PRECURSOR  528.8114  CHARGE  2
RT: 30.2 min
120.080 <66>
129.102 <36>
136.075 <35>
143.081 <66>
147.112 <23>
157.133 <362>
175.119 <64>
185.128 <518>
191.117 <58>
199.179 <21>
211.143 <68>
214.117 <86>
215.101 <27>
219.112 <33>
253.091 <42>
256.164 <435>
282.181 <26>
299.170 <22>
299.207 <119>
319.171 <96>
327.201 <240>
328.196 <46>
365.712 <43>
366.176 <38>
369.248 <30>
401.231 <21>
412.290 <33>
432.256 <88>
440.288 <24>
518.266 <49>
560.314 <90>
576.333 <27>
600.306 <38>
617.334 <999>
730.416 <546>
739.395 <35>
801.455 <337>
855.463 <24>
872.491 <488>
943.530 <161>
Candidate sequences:
1. LAAAIGQIGSR	0.99
Matched intensity: 88%; Backbone bonds with an ion: 9 of 10; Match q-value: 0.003; Protein's organism: Caenorhabditis elegans; Neutral mass: 1055.608 Da
Peaks accounted for:
175.119 y1 +R
319.171 y3 +GS
432.256 y4 +I
560.314 y5 +Q
617.334 y6 +G
730.416 y7 +I
365.712 y7(2+)
801.455 y8 +A
401.231 y8(2+)
872.491 y9 +A
943.530 y10 +A
185.128 b2 +LA
256.164 b3 +A
327.201 b4 +A
440.288 b5 +I
600.306 y6-NH3
855.463 y9-NH3
157.133 a2
299.207 a4
412.290 a5
143.081 internal-AA
214.117 internal-AAA
299.170 internal-IGQ

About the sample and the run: Source species: Caenorhabditis elegans. The sample was digested using trypsin. These are HCD spectra acquired on Orbitrap Exploris 480.